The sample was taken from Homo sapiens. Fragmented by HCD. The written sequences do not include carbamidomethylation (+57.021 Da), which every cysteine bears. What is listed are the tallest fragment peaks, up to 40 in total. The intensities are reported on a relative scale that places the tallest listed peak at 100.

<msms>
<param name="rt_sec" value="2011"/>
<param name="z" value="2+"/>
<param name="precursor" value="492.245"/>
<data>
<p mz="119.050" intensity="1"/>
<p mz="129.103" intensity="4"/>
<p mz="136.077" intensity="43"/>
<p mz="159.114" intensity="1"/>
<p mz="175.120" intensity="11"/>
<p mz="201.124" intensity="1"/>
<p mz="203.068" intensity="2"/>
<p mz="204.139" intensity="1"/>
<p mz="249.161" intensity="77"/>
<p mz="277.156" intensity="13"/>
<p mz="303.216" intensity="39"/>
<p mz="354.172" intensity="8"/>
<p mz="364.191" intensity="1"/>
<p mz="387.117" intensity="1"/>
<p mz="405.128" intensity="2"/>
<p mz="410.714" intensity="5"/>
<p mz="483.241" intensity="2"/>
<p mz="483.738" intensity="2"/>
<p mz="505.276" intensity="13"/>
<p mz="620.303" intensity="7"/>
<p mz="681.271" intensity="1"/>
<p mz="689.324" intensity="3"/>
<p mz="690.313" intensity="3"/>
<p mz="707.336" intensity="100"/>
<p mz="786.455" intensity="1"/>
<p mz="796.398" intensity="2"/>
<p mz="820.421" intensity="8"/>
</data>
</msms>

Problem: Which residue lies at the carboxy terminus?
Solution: R (arginine).

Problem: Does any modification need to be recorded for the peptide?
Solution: No, none to report.

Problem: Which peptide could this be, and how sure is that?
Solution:
1. YISDSDKR (prob. 99%)

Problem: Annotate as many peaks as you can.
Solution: 175.120 = y1 +R, 303.216 = y2 +K, 505.276 = y4 +SD, 620.303 = y5 +D, 707.336 = y6 +S, 354.172 = y6^2, 820.421 = y7 +I, 410.714 = y7^2, 277.156 = b2 +YI, 364.191 = b3 +S, 681.271 = b6 +DSD, 689.324 = y6-H2O, 690.313 = y6-NH3, 249.161 = a2, 483.241 = parent-H2O^2, 483.738 = parent-NH3^2, 201.124 = int IS, 203.068 = int SD, 405.128 = int SDSD, 136.077 = immonium Y

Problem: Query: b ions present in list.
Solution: b2, b3 and b6.